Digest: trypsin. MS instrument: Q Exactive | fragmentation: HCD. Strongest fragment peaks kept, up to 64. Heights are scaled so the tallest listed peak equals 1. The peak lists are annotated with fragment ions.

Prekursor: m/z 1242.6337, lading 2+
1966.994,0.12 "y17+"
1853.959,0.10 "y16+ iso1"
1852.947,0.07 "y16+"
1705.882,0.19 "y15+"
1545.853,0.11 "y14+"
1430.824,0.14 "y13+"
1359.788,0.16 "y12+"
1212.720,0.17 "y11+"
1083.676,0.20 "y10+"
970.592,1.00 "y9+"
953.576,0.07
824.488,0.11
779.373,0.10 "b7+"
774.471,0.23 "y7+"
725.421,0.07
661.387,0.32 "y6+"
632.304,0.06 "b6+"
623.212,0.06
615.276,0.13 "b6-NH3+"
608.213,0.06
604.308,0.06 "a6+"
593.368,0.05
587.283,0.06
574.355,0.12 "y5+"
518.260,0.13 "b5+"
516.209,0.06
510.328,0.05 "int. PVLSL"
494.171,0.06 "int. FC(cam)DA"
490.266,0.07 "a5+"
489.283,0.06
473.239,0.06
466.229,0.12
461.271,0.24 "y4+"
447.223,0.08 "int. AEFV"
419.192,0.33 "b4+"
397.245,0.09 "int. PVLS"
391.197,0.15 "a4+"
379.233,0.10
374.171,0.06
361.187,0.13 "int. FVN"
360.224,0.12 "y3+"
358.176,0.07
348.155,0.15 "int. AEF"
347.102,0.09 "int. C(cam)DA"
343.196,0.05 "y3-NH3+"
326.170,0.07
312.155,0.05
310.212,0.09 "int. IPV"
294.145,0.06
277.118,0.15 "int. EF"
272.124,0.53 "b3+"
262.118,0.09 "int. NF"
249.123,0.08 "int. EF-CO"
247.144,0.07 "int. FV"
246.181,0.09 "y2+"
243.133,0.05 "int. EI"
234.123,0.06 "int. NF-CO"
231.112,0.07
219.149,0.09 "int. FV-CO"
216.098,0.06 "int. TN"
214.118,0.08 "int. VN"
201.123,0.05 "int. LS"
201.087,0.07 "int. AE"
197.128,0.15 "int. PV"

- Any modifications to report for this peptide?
  Yes, carbamidomethylation on C8.

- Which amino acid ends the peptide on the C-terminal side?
  K, that is, lysine.

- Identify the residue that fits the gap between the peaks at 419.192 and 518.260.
  The gap amounts to 99.068; the matching residue is valine (V) at residue mass 99.068.

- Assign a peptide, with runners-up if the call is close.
  AAEFVNFC(cam)DAFEIPVLSLTNVK - 99%

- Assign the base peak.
  The ion observed at m/z 970.592 is y9+. It represents the last 9 residues (PVLSLTNVK), charge 1+.

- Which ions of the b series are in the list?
  b3, b4, b5, b6 and b7.

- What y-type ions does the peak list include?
  y2, y3, y4, y5, y6, y7, y9, y10, y11, y12, y13, y14, y15, y16 and y17.

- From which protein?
  Carboxyl transferase domain protein (ROSINTL182_07990, C7GDI9), residues 331 to 352 (shared; other genes: 1).